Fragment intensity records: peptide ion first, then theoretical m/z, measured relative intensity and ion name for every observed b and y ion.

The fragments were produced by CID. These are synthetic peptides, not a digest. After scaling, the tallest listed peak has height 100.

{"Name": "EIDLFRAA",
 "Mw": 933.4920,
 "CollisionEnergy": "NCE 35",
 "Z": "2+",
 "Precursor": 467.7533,
 "ms2": [[161.0921,33,"y2"],[243.1339,21,"b2"],[346.6899,37,"y6++"],[387.7109,9,"b6++"],[403.2320,2,"y7++"],[423.2294,100,"b7++"],[577.3456,2,"y5"],[692.3726,49,"y6"],[774.4145,16,"b6"],[845.4516,5,"b7"]]}

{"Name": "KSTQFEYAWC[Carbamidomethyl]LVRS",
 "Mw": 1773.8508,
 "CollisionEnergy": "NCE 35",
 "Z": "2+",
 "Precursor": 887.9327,
 "ms2": [[262.1510,6,"y2"],[317.1819,2,"b3"],[361.2194,7,"y3"],[442.7111,3,"b7++"],[445.2405,3,"b4"],[446.2289,4,"y7++"],[474.3035,13,"y4"],[527.7606,2,"y8++"],[571.2693,2,"b9++"],[592.3090,5,"b5"],[634.3341,50,"y5"],[651.2846,6,"b10++"],[665.8161,4,"y10++"],[707.8267,4,"b11++"],[721.3515,20,"b6"],[729.8453,3,"y11++"],[757.3608,2,"b12++"],[780.3692,2,"y12++"],[820.4134,77,"y6"],[823.8852,11,"y13++"],[835.4114,75,"b13++"],[891.4506,8,"y7"],[955.4520,28,"b8"],[1054.5139,100,"y8"],[1141.5312,21,"b9"],[1183.5564,72,"y9"],[1301.5619,8,"b10"],[1330.6249,55,"y10"],[1414.6460,6,"b11"],[1458.6835,16,"y11"],[1513.7144,8,"b12"],[1559.7311,27,"y12"],[1646.7632,36,"y13"]]}

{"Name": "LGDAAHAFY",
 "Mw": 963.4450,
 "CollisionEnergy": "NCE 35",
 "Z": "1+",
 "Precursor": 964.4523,
 "ms2": [[537.2456,16,"y4"],[565.2729,24,"b6"],[608.2827,13,"y5"],[636.3100,64,"b7"],[679.3198,8,"y6"],[783.3784,100,"b8"],[794.3468,3,"y7"]]}

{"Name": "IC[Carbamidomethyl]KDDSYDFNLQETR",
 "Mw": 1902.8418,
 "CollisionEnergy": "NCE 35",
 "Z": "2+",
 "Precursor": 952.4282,
 "ms2": [[274.1220,2,"b2"],[276.1666,4,"y2"],[402.2169,3,"b3"],[405.2092,7,"y3"],[499.2002,2,"b8++"],[517.2439,13,"b4"],[533.2678,16,"y4"],[632.2708,25,"b5"],[646.3519,16,"y5"],[719.3029,8,"b6"],[751.8234,2,"y12++"],[760.3948,30,"y6"],[814.8485,1,"b13++"],[815.8708,89,"y13++"],[865.3723,3,"b14++"],[882.3662,14,"b7"],[895.8862,49,"y14++"],[907.4632,100,"y7"],[997.3931,44,"b8"],[1022.4902,48,"y8"],[1144.4615,11,"b9"],[1185.5535,28,"y9"],[1258.5045,9,"b10"],[1272.5854,61,"y10"],[1371.5885,12,"b11"],[1387.6124,39,"y11"],[1499.6471,9,"b12"],[1502.6394,52,"y12"],[1628.6897,11,"b13"],[1630.7344,15,"y13"],[1729.7374,3,"b14"]]}

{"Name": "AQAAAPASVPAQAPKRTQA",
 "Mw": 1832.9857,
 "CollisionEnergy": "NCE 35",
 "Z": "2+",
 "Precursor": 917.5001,
 "ms2": [[342.1772,3,"b4"],[413.2143,5,"b5"],[475.2623,2,"y4"],[510.2671,5,"b6"],[534.3015,5,"y10++"],[581.3042,7,"b7"],[627.3517,4,"y12++"],[668.3362,3,"b8"],[700.4100,24,"y6"],[711.3966,49,"y14++"],[746.9152,24,"y15++"],[758.4232,4,"b16++"],[767.4046,9,"b9"],[771.4471,18,"y7"],[782.4337,13,"y16++"],[808.9470,6,"b17++"],[817.9523,18,"y17++"],[864.4574,13,"b10"],[872.9763,23,"b18++"],[881.9816,16,"y18++"],[899.5057,54,"y8"],[1067.5956,100,"y10"],[1134.5902,5,"b13"],[1166.6641,9,"y11"],[1253.6960,7,"y12"],[1324.7332,6,"y13"],[1359.7379,2,"b15"],[1421.7859,60,"y14"],[1492.8230,7,"y15"],[1563.8601,1,"y16"]]}

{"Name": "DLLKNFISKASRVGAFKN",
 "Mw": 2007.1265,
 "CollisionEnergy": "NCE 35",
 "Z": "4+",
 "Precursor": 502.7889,
 "ms2": [[229.1183,13,"b2"],[261.1557,2,"y2"],[342.2024,3,"b3"],[359.8770,3,"y10+++"],[366.2080,1,"b6++"],[377.5571,2,"b10+++"],[388.8876,13,"y11+++"],[422.7500,2,"b7++"],[426.5823,3,"y12+++"],[439.7458,6,"y8++"],[458.6015,9,"b12+++"],[466.2660,11,"b8++"],[470.2973,30,"b4"],[475.2643,38,"y9++"],[479.2613,4,"y4"],[491.6243,7,"b13+++"],[513.6194,13,"y14+++"],[534.3105,3,"b15+++"],[536.2827,2,"y5"],[539.3118,8,"y10++"],[556.3177,20,"y15+++"],[565.8320,11,"b10++"],[582.8278,54,"y11++"],[583.3333,53,"b16+++"],[594.0125,100,"y16+++"],[626.0316,93,"b17+++"],[631.7072,3,"y17+++"],[635.3511,3,"y6"],[639.3699,11,"y12++"],[687.3986,18,"b12++"],[712.9041,3,"y13++"],[731.4086,26,"b6"],[769.9255,16,"y14++"],[800.9621,6,"b15++"],[844.4927,5,"b7"],[874.4963,14,"b16++"],[931.5247,2,"b8"],[949.5214,2,"y9"]]}

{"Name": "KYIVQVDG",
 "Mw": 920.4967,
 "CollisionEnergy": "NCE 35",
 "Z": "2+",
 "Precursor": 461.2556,
 "ms2": [[191.0663,40,"y2"],[290.1347,30,"y3"],[292.1656,5,"b2"],[316.6920,6,"b5++"],[366.2262,14,"b6++"],[405.2496,51,"b3"],[418.1932,44,"y4"],[423.7396,100,"b7++"],[504.3181,59,"b4"],[517.2617,33,"y5"],[630.3457,4,"y6"],[632.3766,77,"b5"],[731.4450,84,"b6"],[793.4091,1,"y7"],[846.4720,6,"b7"]]}

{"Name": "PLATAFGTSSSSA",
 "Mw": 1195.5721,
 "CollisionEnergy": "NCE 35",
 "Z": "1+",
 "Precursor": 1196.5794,
 "ms2": [[351.1510,3,"y4"],[383.2289,4,"b4"],[438.1831,2,"y5"],[454.2660,9,"b5"],[539.2308,9,"y6"],[596.2522,20,"y7"],[601.3344,46,"b6"],[658.3559,14,"b7"],[743.3206,79,"y8"],[759.4036,24,"b8"],[814.3577,25,"y9"],[846.4356,24,"b9"],[915.4054,100,"y10"],[933.4677,20,"b10"],[986.4425,18,"y11"],[1020.4996,28,"b11"],[1099.5266,8,"y12"],[1107.5317,97,"b12"]]}